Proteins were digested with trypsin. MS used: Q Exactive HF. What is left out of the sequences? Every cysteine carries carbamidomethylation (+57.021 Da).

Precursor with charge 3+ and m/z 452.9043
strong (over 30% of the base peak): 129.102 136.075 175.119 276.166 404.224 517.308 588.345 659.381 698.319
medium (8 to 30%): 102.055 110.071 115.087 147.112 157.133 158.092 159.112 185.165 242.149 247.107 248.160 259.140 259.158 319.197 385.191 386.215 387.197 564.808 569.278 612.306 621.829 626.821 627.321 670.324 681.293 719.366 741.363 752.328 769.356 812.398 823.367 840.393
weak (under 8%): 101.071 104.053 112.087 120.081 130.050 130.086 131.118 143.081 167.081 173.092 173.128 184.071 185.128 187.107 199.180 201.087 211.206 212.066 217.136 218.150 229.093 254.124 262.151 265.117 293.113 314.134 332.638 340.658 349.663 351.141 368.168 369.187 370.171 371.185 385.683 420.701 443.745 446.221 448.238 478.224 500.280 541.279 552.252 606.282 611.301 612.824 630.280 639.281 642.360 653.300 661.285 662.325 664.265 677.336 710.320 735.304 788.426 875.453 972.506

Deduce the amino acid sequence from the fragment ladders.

The 3+ precursor at m/z 452.9043 corresponds to a neutral mass of 1355.691 Da.

y series, read from the C-terminus, beginning at water plus a proton (19.018):
y1 175.119: +156.101 = R
y2 276.166: +101.047 = T
y3 404.224: +128.058 = Q
y4 517.308: +113.084 = L/I
y5 588.345: +71.037 = A
y6 659.381: +71.036 = A
y7 788.426: +129.045 = E
y8 875.453: +87.027 = S
y9 972.506: +97.053 = P
End of the y ladder to MH+: 384.19 = a gap, left open

b series from the N-terminal end, starting value H+ (1.007):
b2 229.093: +228.086 = a mass that would fit M + P, or N + N
b3 385.191: +156.098 = R
b5 569.278: +184.087 = a mass that would fit P + S
b6 698.319: +129.041 = E
b7 769.356: +71.037 = A
b8 840.393: +71.037 = A

From these steps alone: [gap 228.086]RPSEAALQTR. Read L as L or I.

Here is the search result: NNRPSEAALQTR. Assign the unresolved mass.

NN accounts for the 228.086 gap (calc. 228.086).
Its calculated mass is 1355.691 Da, and the precursor gives 1355.691.

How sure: 99%
What each peak is: 517.308 [y4], 404.224 [y3], 588.345 [y5], 698.319 [b6], 659.381 [y6], 175.119 [y1], 276.166 [y2], 102.055 [imm(E)], 769.356 [b7], 840.393 [b8], 621.829 [y11++], 681.293 [b6-NH3], 385.191 [b3], 670.324 [a6], 564.808 [y10++], 387.197 [y3-NH3], 157.133 [int AL-CO], 812.398 [a8], 752.328 [b7-NH3], 158.092 [y1-NH3], 823.367 [b8-NH3], 569.278 [b5], 259.140 [y2-NH3], 259.158 [y4++], 386.215 [y3-H2O], 741.363 [a7], 115.087 [int AA-CO], 242.149 [int LQ], 101.071 [imm(Q)], 143.081 [int AA], 552.252 [b5-NH3], 185.128 [int AL], 340.658 [b6-H2O++], 112.087 [imm(R-NH3)], 420.701 [b8++], 972.506 [y9], 368.168 [b3-NH3], 212.066 [b2-NH3], 349.663 [b6++], 788.426 [y7], 500.280 [y4-NH3], 642.360 [y6-NH3], 173.092 [int EA-CO], 314.134 [int PSE], 612.824 [y11-H2O++], 229.093 [b2], 875.453 [y8], 541.279 [a5], 201.087 [int EA]